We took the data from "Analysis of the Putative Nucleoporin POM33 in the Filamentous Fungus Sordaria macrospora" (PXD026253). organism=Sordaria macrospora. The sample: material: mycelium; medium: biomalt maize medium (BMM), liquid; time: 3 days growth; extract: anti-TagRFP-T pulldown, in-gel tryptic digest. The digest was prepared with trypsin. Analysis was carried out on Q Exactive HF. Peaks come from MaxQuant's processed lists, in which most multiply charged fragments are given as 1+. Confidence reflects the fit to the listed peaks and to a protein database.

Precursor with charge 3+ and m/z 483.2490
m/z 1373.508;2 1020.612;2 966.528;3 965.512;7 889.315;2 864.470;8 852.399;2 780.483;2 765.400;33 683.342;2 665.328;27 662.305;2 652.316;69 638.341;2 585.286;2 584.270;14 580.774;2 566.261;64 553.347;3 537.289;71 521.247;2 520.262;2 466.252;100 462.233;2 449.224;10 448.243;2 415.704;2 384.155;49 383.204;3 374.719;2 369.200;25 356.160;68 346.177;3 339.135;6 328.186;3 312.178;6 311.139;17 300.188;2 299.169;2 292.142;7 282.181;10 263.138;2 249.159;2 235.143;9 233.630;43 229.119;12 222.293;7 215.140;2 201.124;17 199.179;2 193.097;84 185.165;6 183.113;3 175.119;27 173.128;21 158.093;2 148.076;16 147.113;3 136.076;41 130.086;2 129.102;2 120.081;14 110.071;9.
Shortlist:
* [Carbamidomethyl]-YYVTVIDAPGHR [75%]
Peak annotations:
mz,ion
175.119,y1
312.178,y2
369.200,y3
466.252,y4
233.630,y4(2+)
537.289,y5
652.316,y6
765.400,y7
383.204,y7(2+)
864.470,y8
965.512,y9
384.155,b2
584.270,b4
683.342,b5
158.093,y1-NH3
448.243,y4-H2O
449.224,y4-NH3
520.262,y5-NH3
566.261,b4-H2O
665.328,b5-H2O
193.097,a1
356.160,a2
173.128,internal-VT-CO
183.113,internal-VT-H2O
201.124,internal-VT
229.119,internal-ID
235.143,internal-YV-CO
263.138,internal-YV
292.142,internal-PGH
328.186,internal-VID
110.071,immonium H
136.076,immonium Y